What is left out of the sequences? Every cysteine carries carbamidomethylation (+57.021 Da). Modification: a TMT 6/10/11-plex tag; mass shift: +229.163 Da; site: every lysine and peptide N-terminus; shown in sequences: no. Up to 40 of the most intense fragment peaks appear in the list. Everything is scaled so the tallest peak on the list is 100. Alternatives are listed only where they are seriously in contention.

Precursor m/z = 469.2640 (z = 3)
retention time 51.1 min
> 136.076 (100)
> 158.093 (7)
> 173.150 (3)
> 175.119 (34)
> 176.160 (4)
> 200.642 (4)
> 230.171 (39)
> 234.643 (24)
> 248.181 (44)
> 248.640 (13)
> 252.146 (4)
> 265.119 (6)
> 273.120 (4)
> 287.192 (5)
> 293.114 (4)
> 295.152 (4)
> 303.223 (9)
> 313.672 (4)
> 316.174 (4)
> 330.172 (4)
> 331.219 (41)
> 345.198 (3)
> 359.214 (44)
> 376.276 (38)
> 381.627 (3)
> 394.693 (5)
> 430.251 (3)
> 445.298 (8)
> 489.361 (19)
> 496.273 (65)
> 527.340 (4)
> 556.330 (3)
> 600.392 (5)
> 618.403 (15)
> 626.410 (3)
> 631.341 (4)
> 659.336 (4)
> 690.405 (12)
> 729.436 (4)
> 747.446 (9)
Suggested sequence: EHYEELK
How sure: 0.99
Formula: C58[13C]8H102N12[15N]2O19 | Matched intensity: 69% | From protein: High affinity cGMP-specific 3',5'-cyclic phosphodiesterase 9A (Pde9a, O70628) | Precursor neutral mass: 1404.770 Da
Ions assigned: Y immonium 136.08, b2+ 496.27, b1+ 359.21, a1+ 331.22, tag ion 230.17, y1+ 376.28, y2+ 489.36, y3+ 618.40, b2++ 248.64, y4+ 747.45, int. YE-CO 265.12, y3-H2O+ 600.39, b4++ 394.69, y4-H2O+ 729.44, int. YE 293.11, b3++ 330.17, b3+ 659.34, a3+ 631.34

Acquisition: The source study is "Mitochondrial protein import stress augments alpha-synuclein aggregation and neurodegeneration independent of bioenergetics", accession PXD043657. Material from Mus musculus was analysed. Sample details: material: spinal cord, Triton X-100 insoluble fraction; extract: 0.5% Triton X-100 insoluble fraction. The proteins had been digested by trypsin. Spectra from Orbitrap Fusion Lumos.